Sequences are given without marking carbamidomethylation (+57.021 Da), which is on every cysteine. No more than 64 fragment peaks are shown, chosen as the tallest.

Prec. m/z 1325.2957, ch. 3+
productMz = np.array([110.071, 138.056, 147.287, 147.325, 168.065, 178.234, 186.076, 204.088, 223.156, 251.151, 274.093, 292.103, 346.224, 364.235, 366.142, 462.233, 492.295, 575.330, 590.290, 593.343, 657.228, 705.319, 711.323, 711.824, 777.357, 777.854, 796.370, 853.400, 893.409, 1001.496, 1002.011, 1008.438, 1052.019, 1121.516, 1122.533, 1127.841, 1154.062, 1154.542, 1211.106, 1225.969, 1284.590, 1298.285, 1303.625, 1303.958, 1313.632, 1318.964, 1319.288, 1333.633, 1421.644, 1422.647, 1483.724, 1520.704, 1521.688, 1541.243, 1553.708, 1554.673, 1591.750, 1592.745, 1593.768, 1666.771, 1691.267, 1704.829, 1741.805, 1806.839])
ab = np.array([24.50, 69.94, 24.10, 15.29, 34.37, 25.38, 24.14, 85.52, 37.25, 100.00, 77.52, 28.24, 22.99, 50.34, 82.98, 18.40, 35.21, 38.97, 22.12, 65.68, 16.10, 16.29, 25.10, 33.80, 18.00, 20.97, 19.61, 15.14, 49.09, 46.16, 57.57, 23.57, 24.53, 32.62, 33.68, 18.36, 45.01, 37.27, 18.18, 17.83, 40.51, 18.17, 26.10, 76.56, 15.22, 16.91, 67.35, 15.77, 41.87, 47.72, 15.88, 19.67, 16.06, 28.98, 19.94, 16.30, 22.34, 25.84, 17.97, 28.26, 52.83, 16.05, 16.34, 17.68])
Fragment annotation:
mz,ion
462.233,y(3)
590.290,y(4)
705.319,y(5)
893.409,y(7)
1008.438,y(8)
1121.516,y(9)
1284.590,y(10)
1421.644,y(11)
711.323,y(11) 2+
1520.704,y(12)
1591.750,y(13)
796.370,y(13) 2+
1704.829,y(14)
1001.496,y(17) 2+
1052.019,y(18) 2+
1154.062,y(20) 2+
251.151,b(2)
364.235,b(3)
492.295,b(4)
593.343,b(5)
1422.647,b(13)
711.824,b(13) 2+
1553.708,b(14)
777.357,b(14) 2+
1666.771,b(15)
346.224,b(3)-H2O
575.330,b(5)-H2O
853.400,b(16)-H2O 2+
1806.839,b(17)-CH4SO
223.156,a(2)
1303.625,parent-CH4SO 3+
1318.964,parent-H2O 3+
1319.288,parent-NH3 3+
110.071,imm H
777.854,b(14) 2+ M+1
1303.958,parent-CH4SO 3+ M+1
1592.745,y(13) M+1
Sequence: HLIQTPSGCGEQNMIGM(+15.99)TPTVIAVHYLDSTDQWEK isolated at M+1 (doubtful)

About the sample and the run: enzyme=trypsin. The fragmentation method was HCD, and the measurements were made on Orbitrap Fusion Lumos.